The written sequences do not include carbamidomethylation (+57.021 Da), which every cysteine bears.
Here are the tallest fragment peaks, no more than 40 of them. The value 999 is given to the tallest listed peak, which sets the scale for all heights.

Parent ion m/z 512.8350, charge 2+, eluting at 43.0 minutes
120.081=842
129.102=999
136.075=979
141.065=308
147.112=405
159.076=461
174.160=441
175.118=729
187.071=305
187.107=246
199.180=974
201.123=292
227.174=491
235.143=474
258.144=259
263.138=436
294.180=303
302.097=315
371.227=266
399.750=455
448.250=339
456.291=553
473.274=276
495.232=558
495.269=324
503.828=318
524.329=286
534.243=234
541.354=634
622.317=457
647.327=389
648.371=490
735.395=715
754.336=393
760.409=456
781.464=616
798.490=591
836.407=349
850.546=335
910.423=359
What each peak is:
175.118	y1
199.180	a2
227.174	b2
258.144	internal LSG
371.227	b4
399.750	y7^2+
456.291	y8^2+
503.828	precursor-H2O^2+
524.329	y4-NH3
541.354	y4
781.464	y7-NH3
798.490	y7
850.546	b8
Proposed peptides:
1) LLSGLPIRR, 98%
Modifications: none | Formula: C46H85N15O11 | Calculated mass: 1023.6553 Da | Cleavages seen: 5 of 8 | Source protein: Small ribosomal subunit protein uS3 (RPS3, A0A1D8PSV5) | Protein positions: 110-118 | Measured neutral mass: 1023.655 Da

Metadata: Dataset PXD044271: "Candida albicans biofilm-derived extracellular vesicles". Sample origin: Candida albicans. Sample conditions: strain: SC5314; material: biofilm-derived extracellular vesicles; medium: RPMI 1640 with HEPES; time: 48 h biofilm growth. Protease for the digest: trypsin. Instrument = Q Exactive HF.